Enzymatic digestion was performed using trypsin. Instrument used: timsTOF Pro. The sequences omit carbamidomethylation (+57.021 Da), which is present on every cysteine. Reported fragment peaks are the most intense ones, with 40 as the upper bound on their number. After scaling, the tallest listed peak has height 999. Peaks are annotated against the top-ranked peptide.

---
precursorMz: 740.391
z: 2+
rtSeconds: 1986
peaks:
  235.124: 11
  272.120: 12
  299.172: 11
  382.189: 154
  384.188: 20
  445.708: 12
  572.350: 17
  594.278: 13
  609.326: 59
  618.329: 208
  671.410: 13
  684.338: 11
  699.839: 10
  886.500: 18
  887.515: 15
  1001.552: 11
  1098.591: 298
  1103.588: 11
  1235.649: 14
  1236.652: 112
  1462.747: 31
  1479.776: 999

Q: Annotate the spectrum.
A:
int. VAQ	299.172
b3	382.189
b8-H2O++	445.708
y5	572.350
b5	594.278
y11-H2O++	609.326
y11++	618.329
y6	671.410
y8	886.500
y9	1001.552
y10	1098.591
y11	1235.649
parent	1479.776

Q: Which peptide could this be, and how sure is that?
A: IMHPDNTVVAQVR, 99%

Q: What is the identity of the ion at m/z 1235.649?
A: Assignment for m/z 1235.649: y11, i.e. the last 11 residues (HPDNTVVAQVR), charge 1+.

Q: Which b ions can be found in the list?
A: b3 and b5.